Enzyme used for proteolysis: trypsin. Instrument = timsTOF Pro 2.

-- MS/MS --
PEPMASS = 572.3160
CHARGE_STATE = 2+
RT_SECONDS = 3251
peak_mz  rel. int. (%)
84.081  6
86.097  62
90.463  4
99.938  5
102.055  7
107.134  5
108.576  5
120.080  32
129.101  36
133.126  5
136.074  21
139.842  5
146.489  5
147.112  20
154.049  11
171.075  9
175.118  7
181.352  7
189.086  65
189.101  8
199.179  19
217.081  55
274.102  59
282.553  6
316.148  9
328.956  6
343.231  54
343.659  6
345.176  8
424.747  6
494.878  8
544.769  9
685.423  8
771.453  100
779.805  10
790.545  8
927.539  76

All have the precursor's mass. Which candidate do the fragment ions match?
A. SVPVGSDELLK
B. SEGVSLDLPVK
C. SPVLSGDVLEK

(B)
Matched fragment ions of the b and y series: 1 for A, 6 for B and 1 for C.

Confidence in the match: firm
Annotated peaks: 84.081 is immonium K-NH3, 86.097 is immonium L/I, 102.055 is immonium E, 129.101 is y1-H2O, 147.112 is y1, 189.086 is a2, 217.081 is b2, 274.102 is b3, 316.148 is SLD internal, 343.231 is y3, 771.453 is y7, 927.539 is y9